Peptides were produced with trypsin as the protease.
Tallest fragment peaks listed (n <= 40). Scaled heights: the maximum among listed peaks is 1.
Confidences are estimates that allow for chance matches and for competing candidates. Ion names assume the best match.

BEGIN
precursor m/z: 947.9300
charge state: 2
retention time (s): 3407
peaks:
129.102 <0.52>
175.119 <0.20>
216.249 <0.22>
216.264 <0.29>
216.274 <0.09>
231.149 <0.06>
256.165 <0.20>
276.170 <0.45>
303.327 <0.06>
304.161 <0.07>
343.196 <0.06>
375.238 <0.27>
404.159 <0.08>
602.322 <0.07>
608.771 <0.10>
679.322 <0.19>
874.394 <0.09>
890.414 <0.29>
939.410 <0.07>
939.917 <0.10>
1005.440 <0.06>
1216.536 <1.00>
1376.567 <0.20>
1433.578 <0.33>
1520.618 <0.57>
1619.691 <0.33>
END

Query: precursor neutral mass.
The m/z less the proton mass (1.00728), all multiplied by 2, is 1893.845 Da.

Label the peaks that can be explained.
y1+ 175.119, y2+ 304.161, y5+ 602.322, y10+ 1216.536, y10++ 608.771, y11+ 1376.567, y12+ 1433.578, y13+ 1520.618, y14+ 1619.691, y15++ 874.394, b2+ 276.170, b3+ 375.238, b6+ 679.322, b8+ 890.414, b9+ 1005.440, p-NH3++ 939.410, int(VSGC[+57.0215]) 404.159, p-NH3++ M+1 939.917

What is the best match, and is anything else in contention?
1) FKVSGC[+57.0215]PNDC[+57.0215]QNAIER - 0.99

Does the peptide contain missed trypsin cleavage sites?
Yes; the enzyme missed 1, after K2.

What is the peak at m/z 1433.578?
The ion y12+ gives the peak at m/z 1433.578; it corresponds to the last 12 residues (GCPNDCQNAIER), charge 1+.

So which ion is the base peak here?
At m/z 1216.536 the ion is y10+, which denotes the last 10 residues (PNDCQNAIER), charge 1+.

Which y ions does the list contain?
y1, y2, y5, y10, y11, y12, y13, y14 and y15.